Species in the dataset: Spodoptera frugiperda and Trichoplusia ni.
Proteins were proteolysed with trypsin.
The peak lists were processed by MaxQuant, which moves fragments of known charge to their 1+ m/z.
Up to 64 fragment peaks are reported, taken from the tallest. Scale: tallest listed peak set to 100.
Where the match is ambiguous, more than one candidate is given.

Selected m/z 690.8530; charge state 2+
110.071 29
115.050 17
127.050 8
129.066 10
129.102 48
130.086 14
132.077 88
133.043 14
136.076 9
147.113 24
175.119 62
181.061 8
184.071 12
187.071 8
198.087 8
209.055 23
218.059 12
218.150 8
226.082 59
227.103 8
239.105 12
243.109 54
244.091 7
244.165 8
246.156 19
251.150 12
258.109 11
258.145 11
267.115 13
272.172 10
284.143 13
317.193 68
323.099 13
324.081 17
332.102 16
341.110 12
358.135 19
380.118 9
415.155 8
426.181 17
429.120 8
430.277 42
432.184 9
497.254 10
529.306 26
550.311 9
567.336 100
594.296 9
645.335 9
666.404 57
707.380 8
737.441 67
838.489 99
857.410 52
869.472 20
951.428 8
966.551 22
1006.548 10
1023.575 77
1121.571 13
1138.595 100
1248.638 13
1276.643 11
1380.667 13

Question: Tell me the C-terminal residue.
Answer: Arginine, symbol R.

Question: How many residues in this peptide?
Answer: 13 residues in total.

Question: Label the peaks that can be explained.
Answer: {"175.119": "y(1) +R", "246.156": "y(2) +A", "317.193": "y(3) +A", "430.277": "y(4) +I", "567.336": "y(5) +H", "666.404": "y(6) +V", "737.441": "y(7) +A", "838.489": "y(8) +T", "966.551": "y(9) +Q", "1023.575": "y(10) +G", "1138.595": "y(11) +D", "243.109": "b(2) +NQ", "358.135": "b(3) +D", "415.155": "b(4) +G", "951.428": "b(9)", "550.311": "y(5)-NH3", "1006.548": "y(10)-NH3", "1121.571": "y(11)-NH3", "1248.638": "y(12)-H2O", "226.082": "b(2)-NH3", "341.110": "b(3)-NH3", "244.091": "internal-QD", "251.150": "internal-HI", "110.071": "imm(H)"}

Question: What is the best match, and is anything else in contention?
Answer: NQDGQTAVHIAAR
Chance of being right: 0.99

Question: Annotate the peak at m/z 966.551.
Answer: Ion y(9) is the peak at m/z 966.551: the last 9 residues (QTAVHIAAR), charge 1+.

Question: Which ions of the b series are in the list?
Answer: b2, b3, b4 and b9.

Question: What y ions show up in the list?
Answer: y1, y2, y3, y4, y5, y6, y7, y8, y9, y10 and y11.

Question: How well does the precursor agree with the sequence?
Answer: Calculated m/z: 690.8526; error: +0.6 ppm.